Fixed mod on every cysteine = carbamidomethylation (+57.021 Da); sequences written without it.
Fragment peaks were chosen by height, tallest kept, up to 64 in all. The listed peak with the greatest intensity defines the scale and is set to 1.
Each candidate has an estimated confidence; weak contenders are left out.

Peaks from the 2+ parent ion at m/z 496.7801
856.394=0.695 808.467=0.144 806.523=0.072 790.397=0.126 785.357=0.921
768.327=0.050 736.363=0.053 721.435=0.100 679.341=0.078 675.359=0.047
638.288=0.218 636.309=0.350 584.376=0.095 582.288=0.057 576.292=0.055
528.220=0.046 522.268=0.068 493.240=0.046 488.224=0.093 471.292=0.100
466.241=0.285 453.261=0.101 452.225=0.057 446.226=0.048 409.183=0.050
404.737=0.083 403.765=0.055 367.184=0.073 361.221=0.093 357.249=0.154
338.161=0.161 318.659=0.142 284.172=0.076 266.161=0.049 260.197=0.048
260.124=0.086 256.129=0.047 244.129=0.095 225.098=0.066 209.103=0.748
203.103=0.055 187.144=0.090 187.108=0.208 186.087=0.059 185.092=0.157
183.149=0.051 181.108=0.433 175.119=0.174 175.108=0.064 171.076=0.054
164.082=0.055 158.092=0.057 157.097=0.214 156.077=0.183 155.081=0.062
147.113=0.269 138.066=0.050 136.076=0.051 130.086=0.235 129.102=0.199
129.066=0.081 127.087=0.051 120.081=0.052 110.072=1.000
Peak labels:
- immonium H, 110.072
- y1-H2O, 129.102
- y1-NH3, 130.086
- y1, 147.113
- a2, 157.097
- b2, 185.092
- a3, 244.129
- y2, 260.197
- b6++, 318.659
- y3, 357.249
- y6++, 361.221
- b7++, 367.184
- y7++, 404.737
- b4, 409.183
- internal-SHIN, 452.225
- y8++, 453.261
- y4, 471.292
- b5, 522.268
- y5, 584.376
- b6, 636.309
- y6, 721.435
- y7, 808.467
Possible identities:
1) SPSHINPLK - 0.99
PTMs: none
Formula: C44H73N13O13
Precursor error: +0.6 ppm
Cleavages seen: 8 of 8
Source protein: U2 small nuclear ribonucleoprotein A' (A0A0F7SW45)
Protein positions: 12-20
Organism: Phaffia rhodozyma
Residues the ladder does not order: none
Likely also present: HAFGDQYR, 2+, precursor 497.23. Ions: y1 175.119, b2 209.103, y3 466.241, b5 528.220, y5 638.288, y6 785.357, y7 856.394

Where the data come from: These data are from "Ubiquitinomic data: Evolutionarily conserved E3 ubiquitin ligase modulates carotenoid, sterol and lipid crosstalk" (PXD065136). Source organism: Phaffia rhodozyma. Experimental condition: strain: CBS 6938; material: cells; time: 12 h culture; extract: K-ε-GG ubiquitin remnant peptide enrichment. The protease used was trypsin. Fragment spectra were generated by HCD and measured on Q Exactive HF-X.